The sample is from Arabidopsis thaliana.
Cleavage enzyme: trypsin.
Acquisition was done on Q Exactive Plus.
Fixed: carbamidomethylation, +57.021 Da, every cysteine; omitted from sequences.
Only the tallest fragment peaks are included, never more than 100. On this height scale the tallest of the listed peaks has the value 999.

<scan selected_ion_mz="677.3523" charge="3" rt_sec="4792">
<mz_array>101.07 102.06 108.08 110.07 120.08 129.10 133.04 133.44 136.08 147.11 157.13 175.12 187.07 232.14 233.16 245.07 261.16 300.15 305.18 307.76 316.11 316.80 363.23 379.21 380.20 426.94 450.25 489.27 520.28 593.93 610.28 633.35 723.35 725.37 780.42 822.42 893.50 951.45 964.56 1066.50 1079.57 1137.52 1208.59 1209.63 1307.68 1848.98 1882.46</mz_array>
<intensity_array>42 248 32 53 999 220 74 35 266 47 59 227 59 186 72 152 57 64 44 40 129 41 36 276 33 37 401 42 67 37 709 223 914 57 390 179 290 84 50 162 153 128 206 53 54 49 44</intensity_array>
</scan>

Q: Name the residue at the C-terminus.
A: The residue is arginine (R).

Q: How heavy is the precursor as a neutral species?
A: Mass (neutral) 2029.035 Da, computed as (m/z − 1.00728) × 3.

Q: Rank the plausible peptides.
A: KYDILFIADEVICAFGR [confident, 99%]

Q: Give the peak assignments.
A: {"imm(F)": 120.08, "y6": 723.35, "y5": 610.28, "y4": 450.25, "b6": 780.42, "b7": 893.50, "y3": 379.21, "imm(Y)": 136.08, "imm(E)": 102.06, "y1": 175.12, "b5": 633.35, "b10": 1208.59, "y2": 232.14, "y7": 822.42, "y9": 1066.50, "b9": 1079.57, "int(DE)": 245.07, "int(ADE)": 316.11, "y10": 1137.52, "y8": 951.45, "imm(C(cam))": 133.04, "int(LF-28)": 233.16, "b4": 520.28, "int(IAD)": 300.15, "int(AD)": 187.07, "int(LF)": 261.16, "b11": 1307.68, "b8": 964.56, "int(DILF)": 489.27}

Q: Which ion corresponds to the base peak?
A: You are looking at imm(F) at m/z 120.08, which corresponds to the immonium ion of phenylalanine.

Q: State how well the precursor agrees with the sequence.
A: theoretical_mz=677.3520; error=+0.4 ppm.

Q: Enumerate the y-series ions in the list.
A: y1, y2, y3, y4, y5, y6, y7, y8, y9 and y10.

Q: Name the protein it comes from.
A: Gamma-aminobutyrate transaminase POP2, mitochondrial (POP2, Q94CE5), residues 290 to 306; it is shared, with other genes numbering 2.